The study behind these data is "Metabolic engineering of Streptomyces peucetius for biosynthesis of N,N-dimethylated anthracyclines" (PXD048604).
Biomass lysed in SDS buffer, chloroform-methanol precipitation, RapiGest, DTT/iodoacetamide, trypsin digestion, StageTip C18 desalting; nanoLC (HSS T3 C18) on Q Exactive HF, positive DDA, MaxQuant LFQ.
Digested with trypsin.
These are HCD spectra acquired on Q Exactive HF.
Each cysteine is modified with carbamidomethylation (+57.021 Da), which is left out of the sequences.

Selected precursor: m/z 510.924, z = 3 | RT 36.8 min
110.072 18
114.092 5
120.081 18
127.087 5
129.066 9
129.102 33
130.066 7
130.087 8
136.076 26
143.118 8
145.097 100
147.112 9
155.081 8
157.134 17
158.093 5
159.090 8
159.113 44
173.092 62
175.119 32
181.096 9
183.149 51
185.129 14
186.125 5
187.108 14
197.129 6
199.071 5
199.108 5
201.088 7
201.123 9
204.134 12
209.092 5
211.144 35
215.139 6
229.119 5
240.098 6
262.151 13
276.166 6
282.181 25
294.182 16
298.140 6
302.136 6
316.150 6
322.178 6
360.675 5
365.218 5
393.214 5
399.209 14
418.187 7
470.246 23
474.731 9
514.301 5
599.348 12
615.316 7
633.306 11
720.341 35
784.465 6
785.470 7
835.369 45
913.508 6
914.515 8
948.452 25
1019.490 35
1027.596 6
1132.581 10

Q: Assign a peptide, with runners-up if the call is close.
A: TAEPLALDSYAHSR (0.99)

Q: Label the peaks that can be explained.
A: {"y1": 175.119, "y2": 262.151, "y3": 399.209, "y4": 470.246, "y5": 633.306, "y6": 720.341, "y6^2": 360.675, "y7": 835.369, "y7^2": 418.187, "y8": 948.452, "y8^2": 474.731, "y9": 1019.490, "y10": 1132.581, "y11^2": 615.316, "b2": 173.092, "b3": 302.136, "y1-NH3": 158.093, "b2-H2O": 155.081, "a2": 145.097, "int. LA-CO": 157.134, "int. PL-CO": 183.149, "int. LA": 185.129, "int. AE": 201.088, "int. LD-CO": 201.123, "int. PL": 211.144, "int. LD": 229.119, "int. PLA": 282.181, "int. AEP": 298.140, "imm H": 110.072, "imm Y": 136.076}
Looks chimeric with: SVESVIEGKPEVVR [z=3] - b2 187.108, b3 316.150, y5 599.348, y7 784.465, y8 913.508